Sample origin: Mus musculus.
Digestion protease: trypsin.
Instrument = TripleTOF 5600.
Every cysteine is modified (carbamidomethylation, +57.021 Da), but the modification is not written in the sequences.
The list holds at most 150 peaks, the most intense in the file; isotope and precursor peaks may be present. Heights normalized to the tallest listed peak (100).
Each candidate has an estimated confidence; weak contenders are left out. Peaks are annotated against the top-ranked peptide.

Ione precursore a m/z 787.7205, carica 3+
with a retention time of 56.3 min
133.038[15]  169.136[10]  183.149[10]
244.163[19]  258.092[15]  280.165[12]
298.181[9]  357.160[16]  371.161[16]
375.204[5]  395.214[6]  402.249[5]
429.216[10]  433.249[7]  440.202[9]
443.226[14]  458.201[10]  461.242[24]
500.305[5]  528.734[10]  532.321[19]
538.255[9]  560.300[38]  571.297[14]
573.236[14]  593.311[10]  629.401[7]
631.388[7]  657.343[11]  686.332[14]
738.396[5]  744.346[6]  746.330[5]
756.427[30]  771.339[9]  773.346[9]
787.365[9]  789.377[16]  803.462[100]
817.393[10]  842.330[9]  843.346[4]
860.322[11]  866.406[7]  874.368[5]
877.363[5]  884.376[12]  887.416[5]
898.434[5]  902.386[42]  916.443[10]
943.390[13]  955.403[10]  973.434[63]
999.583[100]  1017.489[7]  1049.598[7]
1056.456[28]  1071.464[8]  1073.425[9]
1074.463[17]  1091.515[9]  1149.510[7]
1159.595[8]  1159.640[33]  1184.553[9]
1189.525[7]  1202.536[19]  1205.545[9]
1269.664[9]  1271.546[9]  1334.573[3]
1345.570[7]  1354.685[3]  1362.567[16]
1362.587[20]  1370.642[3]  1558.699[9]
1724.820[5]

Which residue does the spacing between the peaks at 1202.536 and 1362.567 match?
The residue mass of cysteine (C) with carbamidomethylation is 160.031, which matches the gap of 160.031.

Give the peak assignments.
803.462 is y7, 999.583 is y9, 973.434 is b9, 902.386 is b8, 1159.640 is y10, 1056.456 is b10-H2O, 244.163 is y2, 1202.536 is b11, 1074.463 is b10, 1362.567 is b12, 357.160 is internal-CPV, 258.092 is internal-PC, 573.236 is internal-PCSLD, 571.297 is b5, 884.376 is b8-H2O, 183.149 is a2, 458.201 is b4, 955.403 is b9-H2O, 440.202 is b4-H2O, 773.346 is b7, 1558.699 is b14, 1269.664 is y11-H2O, 500.305 is y9^2, 887.416 is y16-NH3^2, 1334.573 is a12

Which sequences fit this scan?
LPCSLDSEATQCPVPLSYVPK
Conf.: 95%

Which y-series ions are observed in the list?
y2, y7, y9 and y10.

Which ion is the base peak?
That's y7 at m/z 803.462, in other words the last 7 residues (PLSYVPK), charge 1+.

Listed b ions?
b4, b5, b7, b8, b9, b10, b11, b12 and b14.

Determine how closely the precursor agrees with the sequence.
Against the calculated m/z of 787.7203, the error is +0.2 ppm.